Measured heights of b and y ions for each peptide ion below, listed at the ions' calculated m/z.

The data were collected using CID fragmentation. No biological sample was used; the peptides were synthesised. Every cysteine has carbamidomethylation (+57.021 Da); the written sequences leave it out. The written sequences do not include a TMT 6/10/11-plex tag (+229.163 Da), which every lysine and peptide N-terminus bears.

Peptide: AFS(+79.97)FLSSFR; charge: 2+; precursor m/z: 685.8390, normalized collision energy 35
[1196.559,10] [b8+];
[1070.471,50] [y8+];
[962.459,30] [b6+];
[923.402,70] [y7+];
[875.427,290] [b5+];
[762.343,20] [b4+];
[756.404,999] [y6+];
[615.274,20] [b3+];
[609.336,170] [y5+];
[535.739,10] [y8++];
[496.251,490] [y4+];
[448.276,150] [b2+];
[409.219,170] [y3+];
[322.187,70] [y2+];
[305.171,40] [y5++];
[301.207,140] [b1+]

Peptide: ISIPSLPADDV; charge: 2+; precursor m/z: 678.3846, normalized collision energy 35
[1123.656,20] [b9+];
[1013.515,30] [y10+];
[1008.629,20] [b8+];
[926.483,20] [y9+];
[840.539,999] [b6+];
[813.399,400] [y8+];
[727.455,50] [b5+];
[629.314,50] [y6+];
[543.370,390] [b3+];
[516.230,849] [y5+];
[430.286,20] [b2+];
[348.140,10] [y3+];
[343.254,20] [b1+]

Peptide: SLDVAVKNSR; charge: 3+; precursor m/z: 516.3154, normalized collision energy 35
[832.520,10] [y5+];
[814.487,20] [b6+];
[733.452,10] [y4+];
[715.419,90] [b5+];
[686.914,160] [b9++];
[644.382,100] [b4+];
[643.398,100] [b8++];
[615.872,60] [y9++];
[586.376,160] [b7++];
[559.330,50] [y8++];
[545.313,689] [b3+];
[501.816,999] [y7++];
[452.282,30] [y6++];
[430.286,30] [b2+];
[416.764,30] [y5++];
[376.194,30] [y3+];
[367.230,20] [y4++];
[317.202,30] [b1+];
[175.119,40] [y1+]

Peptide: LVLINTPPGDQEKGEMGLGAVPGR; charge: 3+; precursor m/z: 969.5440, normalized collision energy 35
[1926.990,41] [y17+];
[1829.938,27] [y16+];
[1657.889,68] [y14+];
[1529.831,27] [y13+];
[1506.837,82] [b12+];
[1400.788,68] [y12+];
[1377.794,110] [b11+];
[1366.756,370] [b23++];
[1338.246,41] [b22++];
[1289.719,561] [b21++];
[1282.689,520] [y23++];
[1249.735,424] [b10+];
[1240.185,192] [b20++];
[1233.155,41] [y22++];
[1204.667,150] [b19++];
[1176.613,383] [y21++];
[1134.708,82] [b9+];
[1120.071,383] [y20++];
[1091.103,55] [b16++];
[1077.687,96] [b8+];
[1063.049,219] [y19++];
[1043.530,205] [y11+];
[1025.583,233] [b15++];
[1012.525,780] [y18++];
[986.509,82] [y10+];
[980.634,150] [b7+];
[961.062,246] [b14++];
[932.551,82] [b13++];
[915.472,123] [y16++];
[886.962,137] [y15++];
[883.581,944] [b6+];
[857.466,329] [y9+];
[829.448,999] [y14++];
[782.534,643] [b5+];
[765.419,55] [y13++];
[726.426,219] [y8+];
[700.898,342] [y12++];
[669.404,766] [y7+];
[668.491,479] [b4+];
[556.320,260] [y6+];
[555.407,698] [b3+];
[499.299,55] [y5+];
[493.758,14] [y10++];
[442.323,479] [b2+];
[429.237,27] [y9++];
[428.262,82] [y4+];
[343.254,315] [b1+];
[329.193,246] [y3+]

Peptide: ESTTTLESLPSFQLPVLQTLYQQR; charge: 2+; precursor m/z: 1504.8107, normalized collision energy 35
[1960.048,20] [b16+];
[1931.075,80] [y16+];
[1817.991,999] [y15+];
[1763.927,130] [b14+];
[1720.938,70] [y14+];
[1650.842,100] [b13+];
[1633.906,70] [y13+];
[1522.784,10] [b12+];
[1486.838,70] [y12+];
[1375.715,20] [b11+];
[1358.779,160] [y11+];
[1288.683,10] [b10+];
[1245.695,569] [y10+];
[1191.631,250] [b9+];
[1148.642,20] [y9+];
[1078.547,320] [b8+];
[1049.574,100] [y8+];
[991.515,340] [b7+];
[936.490,60] [y7+];
[862.472,140] [b6+];
[808.431,50] [y6+];
[749.388,110] [b5+];
[707.383,20] [y5+];
[648.340,50] [b4+];
[594.299,20] [y4+];
[547.292,30] [b3+];
[446.245,10] [b2+]

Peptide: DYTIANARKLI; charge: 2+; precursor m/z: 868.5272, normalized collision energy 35
[1391.857,60] [y10+];
[1228.794,40] [y9+];
[1134.610,30] [b8+];
[1127.746,40] [y8+];
[1014.662,90] [y7+];
[978.509,20] [b7+];
[943.625,40] [y6+];
[907.472,30] [b6+];
[829.582,50] [y5+];
[802.980,320] [b10++];
[793.429,60] [b5+];
[758.545,30] [y4+];
[746.438,120] [b9++];
[722.392,60] [b4+];
[696.432,999] [y10++];
[614.901,20] [y9++];
[609.308,60] [b3+];
[602.444,40] [y3+];
[567.809,20] [b8++];
[564.377,20] [y8++];
[508.260,50] [b2+];
[345.197,80] [b1+]

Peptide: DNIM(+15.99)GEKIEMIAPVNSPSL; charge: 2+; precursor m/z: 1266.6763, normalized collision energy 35
[1819.970,666] [b12+];
[1756.972,333] [y14+];
[1748.933,333] [b11+];
[1635.849,128] [b10+];
[1627.929,26] [y13+];
[1504.808,77] [b9+];
[1375.766,51] [b8+];
[1201.129,205] [b18++];
[1157.587,51] [y11+];
[1109.087,692] [b16++];
[1094.581,51] [y18++];
[1065.571,512] [b15++];
[1028.544,51] [y10+];
[1008.549,538] [b14++];
[981.018,26] [y16++];
[959.015,102] [b13++];
[910.489,999] [b12++];
[907.500,26] [y15++];
[905.424,51] [b6+];
[897.504,51] [y9+];
[878.989,538] [y14++];
[874.970,384] [b11++];
[818.428,230] [b10++];
[784.420,282] [y8+];
[752.908,102] [b9++];
[713.383,563] [y7+];
[572.324,51] [b3+];
[459.240,26] [b2+];
[403.219,26] [y4+]